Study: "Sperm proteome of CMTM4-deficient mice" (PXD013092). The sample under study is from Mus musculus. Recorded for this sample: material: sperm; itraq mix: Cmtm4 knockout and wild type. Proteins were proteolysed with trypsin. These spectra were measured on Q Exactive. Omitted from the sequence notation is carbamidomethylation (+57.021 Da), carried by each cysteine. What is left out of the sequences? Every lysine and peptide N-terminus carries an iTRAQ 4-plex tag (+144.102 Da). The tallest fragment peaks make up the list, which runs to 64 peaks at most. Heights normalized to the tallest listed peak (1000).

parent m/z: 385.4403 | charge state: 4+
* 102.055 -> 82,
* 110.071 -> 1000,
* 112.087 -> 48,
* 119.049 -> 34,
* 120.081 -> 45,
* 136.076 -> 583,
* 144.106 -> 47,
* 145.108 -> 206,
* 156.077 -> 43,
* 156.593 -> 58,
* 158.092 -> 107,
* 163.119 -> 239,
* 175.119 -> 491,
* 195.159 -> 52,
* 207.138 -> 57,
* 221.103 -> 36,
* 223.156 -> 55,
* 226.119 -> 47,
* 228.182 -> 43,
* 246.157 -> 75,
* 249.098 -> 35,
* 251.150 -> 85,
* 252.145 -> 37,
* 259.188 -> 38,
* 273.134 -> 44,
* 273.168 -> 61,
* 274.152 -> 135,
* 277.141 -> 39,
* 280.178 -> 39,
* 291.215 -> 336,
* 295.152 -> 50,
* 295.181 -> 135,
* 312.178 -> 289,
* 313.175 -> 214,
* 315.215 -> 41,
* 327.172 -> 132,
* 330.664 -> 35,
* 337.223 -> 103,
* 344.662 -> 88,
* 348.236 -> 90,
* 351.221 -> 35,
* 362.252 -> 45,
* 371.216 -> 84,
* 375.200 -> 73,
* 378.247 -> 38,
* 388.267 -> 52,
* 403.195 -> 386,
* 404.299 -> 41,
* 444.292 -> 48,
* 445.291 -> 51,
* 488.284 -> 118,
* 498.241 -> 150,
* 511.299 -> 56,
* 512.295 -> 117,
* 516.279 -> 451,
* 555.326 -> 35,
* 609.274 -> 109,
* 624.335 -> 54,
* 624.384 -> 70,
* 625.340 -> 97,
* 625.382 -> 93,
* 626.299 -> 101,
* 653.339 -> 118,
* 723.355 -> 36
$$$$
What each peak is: 175.119 is y1, 312.178 is y2, 156.593 is y2(2+), 498.241 is y4, 626.299 is y5, 723.355 is y6, 274.152 is b1, 403.195 is b2, 516.279 is b3, 653.339 is b4, 327.172 is b4(2+), 158.092 is y1-NH3, 295.152 is y2-NH3, 609.274 is y5-NH3, 246.157 is a1, 375.200 is a2, 488.284 is a3, 625.340 is a4, 223.156 is internal LH-CO, 226.119 is internal PQ, 251.150 is internal LH, 102.055 is E immonium, 110.071 is H immonium, 112.087 is R-NH3 immonium, 136.076 is Y immonium, 145.108 is whole tag
Rank 1: EELHYPQGEHR
Match confidence: near certain
PTMs: only the fixed ones; Chemical formula: C64[13C]3H99N20[15N]O21; Monoisotopic mass: 1537.7395 Da; Matched intensity: 65%; Bond coverage: 9 of 10; Protein: Reticulocalbin-2 (Rcn2, Q8BP92); Protein positions: 29-39; Protein's organism: Mus musculus; Observed mass: 1537.732 Da; Cleavage: one end was not made by the enzyme